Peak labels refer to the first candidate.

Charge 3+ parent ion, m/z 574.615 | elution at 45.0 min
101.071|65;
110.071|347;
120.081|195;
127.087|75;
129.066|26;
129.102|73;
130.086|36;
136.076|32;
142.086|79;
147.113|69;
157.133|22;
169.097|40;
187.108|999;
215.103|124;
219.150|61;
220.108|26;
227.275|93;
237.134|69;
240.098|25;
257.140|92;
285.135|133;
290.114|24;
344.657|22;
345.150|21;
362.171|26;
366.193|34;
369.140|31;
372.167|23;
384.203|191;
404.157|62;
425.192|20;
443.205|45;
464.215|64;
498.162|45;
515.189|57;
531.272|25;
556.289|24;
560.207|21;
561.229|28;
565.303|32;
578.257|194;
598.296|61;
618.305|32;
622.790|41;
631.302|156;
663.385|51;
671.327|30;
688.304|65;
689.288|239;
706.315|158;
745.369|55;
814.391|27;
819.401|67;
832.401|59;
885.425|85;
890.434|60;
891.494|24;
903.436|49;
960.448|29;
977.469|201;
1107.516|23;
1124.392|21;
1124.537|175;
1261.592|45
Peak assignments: 147.11 (y1 +K), 464.22 (y4 +D[Dehydrated]GY), 578.26 (y5 +N), 706.32 (y6 +Q), 819.40 (y7 +I), 890.43 (y8 +A), 977.47 (y9 +S), 1124.54 (y10 +F), 1261.59 (y11 +H), 631.30 (y11^2), 215.10 (b2 +DV), 362.17 (b3 +F), 598.30 (b5 +VH), 745.37 (b6 +F), 832.40 (b7 +S), 903.44 (b8 +A), 129.10 (y1-18), 130.09 (y1-17), 561.23 (y5-17), 688.30 (y6-18), 689.29 (y6-17), 344.66 (y6-18^2), 345.15 (y6-17^2), 960.45 (y9-17), 1107.52 (y10-17), 622.79 (y11-17^2), 814.39 (b7-18), 885.43 (b8-18), 187.11 (a2), 237.13 (internal-VH), 257.14 (internal-HF-28), 285.14 (internal-HF), 372.17 (internal-HFS), 384.20 (internal-FVH), 443.21 (internal-HFSA), 531.27 (internal-FVHF), 101.07 (immonium Q), 110.07 (immonium H), 120.08 (immonium F), 136.08 (immonium Y)
First choice: DVFVHFSAIQND[Dehydrated]GYK
Conf.: strong
Competing matches: none found
Mods: dehydration on D12
Monoisotopic mass: 1720.8209 Da
Intensity explained: 82%
Bond coverage: 11 of 14
Observed mass: 1720.823 Da

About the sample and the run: Digested with trypsin. Note that fragmentation was by HCD.